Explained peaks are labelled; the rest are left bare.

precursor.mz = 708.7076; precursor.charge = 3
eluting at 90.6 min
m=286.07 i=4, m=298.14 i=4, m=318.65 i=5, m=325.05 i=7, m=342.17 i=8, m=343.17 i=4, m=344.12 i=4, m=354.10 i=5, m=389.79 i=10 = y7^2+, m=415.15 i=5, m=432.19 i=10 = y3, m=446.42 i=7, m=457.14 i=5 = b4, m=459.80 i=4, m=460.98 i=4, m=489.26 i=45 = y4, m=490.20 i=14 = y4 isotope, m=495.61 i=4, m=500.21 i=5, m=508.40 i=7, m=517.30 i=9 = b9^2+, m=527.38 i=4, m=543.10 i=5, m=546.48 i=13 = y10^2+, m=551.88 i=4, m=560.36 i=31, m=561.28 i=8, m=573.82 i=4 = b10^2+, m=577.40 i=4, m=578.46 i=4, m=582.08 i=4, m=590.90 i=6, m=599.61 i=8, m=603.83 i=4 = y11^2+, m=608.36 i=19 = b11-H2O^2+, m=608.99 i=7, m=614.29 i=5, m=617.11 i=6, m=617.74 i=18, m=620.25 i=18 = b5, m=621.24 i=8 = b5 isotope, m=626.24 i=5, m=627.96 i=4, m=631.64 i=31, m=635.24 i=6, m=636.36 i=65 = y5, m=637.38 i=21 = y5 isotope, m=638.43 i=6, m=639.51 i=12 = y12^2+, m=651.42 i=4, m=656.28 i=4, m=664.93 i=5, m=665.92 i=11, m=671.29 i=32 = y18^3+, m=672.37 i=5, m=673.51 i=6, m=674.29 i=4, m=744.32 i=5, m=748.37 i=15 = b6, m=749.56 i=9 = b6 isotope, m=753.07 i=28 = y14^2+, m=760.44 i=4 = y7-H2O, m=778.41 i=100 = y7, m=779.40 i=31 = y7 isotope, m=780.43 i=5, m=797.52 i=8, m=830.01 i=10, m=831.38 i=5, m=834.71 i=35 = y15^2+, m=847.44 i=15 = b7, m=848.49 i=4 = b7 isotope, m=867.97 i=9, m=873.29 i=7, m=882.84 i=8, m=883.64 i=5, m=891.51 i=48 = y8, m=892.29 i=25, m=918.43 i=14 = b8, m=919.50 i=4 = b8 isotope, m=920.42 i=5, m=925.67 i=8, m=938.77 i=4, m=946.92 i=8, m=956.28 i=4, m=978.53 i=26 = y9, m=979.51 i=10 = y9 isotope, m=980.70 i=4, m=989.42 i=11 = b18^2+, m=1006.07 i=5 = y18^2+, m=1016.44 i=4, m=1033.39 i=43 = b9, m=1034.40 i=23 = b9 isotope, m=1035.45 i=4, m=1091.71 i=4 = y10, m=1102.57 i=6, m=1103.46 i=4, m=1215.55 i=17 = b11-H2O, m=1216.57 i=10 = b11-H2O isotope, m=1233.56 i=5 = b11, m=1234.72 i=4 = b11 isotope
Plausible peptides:
1) [Acetyl]-ATQNYKVADISLAAFGRKE (99%)
Modifications: acetylation on the N-terminus; Mass error: -0.1 ppm; Intensity explained: 64%; Bond coverage: 14 of 18; Protein's organism: Schizosaccharomyces pombe; Observed mass: 2123.101 Da

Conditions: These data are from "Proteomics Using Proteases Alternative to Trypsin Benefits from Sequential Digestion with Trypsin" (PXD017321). Species: Schizosaccharomyces pombe OY26. Spectra were acquired by CID fragmentation; the instrument was LTQ Orbitrap Elite. Expect fragment mass errors of up to 0.5 m/z.